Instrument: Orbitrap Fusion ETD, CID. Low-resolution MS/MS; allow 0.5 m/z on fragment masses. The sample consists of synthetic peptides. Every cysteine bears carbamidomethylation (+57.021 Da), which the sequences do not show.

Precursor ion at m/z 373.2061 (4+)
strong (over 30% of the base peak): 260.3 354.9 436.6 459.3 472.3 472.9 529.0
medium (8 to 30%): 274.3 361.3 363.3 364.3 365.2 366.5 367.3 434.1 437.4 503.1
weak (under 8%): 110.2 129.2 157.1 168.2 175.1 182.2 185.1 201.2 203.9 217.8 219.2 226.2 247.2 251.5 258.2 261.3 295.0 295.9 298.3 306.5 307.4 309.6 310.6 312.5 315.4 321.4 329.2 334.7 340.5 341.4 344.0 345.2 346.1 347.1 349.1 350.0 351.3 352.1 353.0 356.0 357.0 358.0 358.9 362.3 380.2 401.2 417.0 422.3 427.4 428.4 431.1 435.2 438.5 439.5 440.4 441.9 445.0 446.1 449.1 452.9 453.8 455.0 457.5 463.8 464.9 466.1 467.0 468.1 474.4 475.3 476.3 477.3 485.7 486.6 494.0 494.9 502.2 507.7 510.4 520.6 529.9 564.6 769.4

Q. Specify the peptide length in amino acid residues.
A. It contains 13 residues.

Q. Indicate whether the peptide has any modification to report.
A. None.

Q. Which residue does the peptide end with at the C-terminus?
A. Residue: arginine (R).

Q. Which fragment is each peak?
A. 175.1: y1 +R | 436.6: y7 2+ | 472.3: y8 2+ +A | 529.0: y9 2+ +L | 226.2: b2 +PQ | 363.3: b3 +H | 434.1: b4 +A | 274.3: b5 2+ +L | 366.5: b7 2+ +AL | 472.9: b9 2+ +RG | 435.2: b4 M+1

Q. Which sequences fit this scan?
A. PQHALALRGQQDR
How sure: confident, 99%
Also possible: nothing close

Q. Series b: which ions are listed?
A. b2, b3, b4, b5, b7 and b9.